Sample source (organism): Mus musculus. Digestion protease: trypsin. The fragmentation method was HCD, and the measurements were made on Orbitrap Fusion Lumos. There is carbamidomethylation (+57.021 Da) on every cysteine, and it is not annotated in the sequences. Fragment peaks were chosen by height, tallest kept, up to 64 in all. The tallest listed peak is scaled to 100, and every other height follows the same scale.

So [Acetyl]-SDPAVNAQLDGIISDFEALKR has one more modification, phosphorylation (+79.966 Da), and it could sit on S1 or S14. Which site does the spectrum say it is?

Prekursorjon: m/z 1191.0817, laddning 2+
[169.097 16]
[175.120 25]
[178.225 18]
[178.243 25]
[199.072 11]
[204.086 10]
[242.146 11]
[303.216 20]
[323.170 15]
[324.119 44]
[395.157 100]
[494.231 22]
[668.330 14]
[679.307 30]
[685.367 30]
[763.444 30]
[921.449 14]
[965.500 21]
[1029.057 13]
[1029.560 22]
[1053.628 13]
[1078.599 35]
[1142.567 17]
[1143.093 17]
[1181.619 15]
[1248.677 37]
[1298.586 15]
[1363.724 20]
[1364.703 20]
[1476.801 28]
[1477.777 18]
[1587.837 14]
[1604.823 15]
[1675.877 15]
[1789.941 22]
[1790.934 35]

The residue carrying it is S1: [Acetyl]-S[Phospho]DPAVNAQLDGIISDFEALKR. Judged by y9+ at 1078.599, y11+ at 1248.677 and y13+ at 1476.801, the fit is to S1 and not to S14.

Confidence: 99%
Peak labels: b4-H3PO4+ (395.157); b3-H3PO4+ (324.119); y11+ (1248.677); y9+ (1078.599); y16+ isotope (1790.934); y6+ (763.444); b7-H3PO4+ (679.307); y13+ (1476.801); y1+ (175.120); y16+ (1789.941); b5-H3PO4+ (494.231); y19++ isotope (1029.560); y8+ (965.500); y2+ (303.216); y12+ (1363.724); internal PA (169.097); y15+ (1675.877); y14-NH3+ (1587.837); y19++ (1029.057)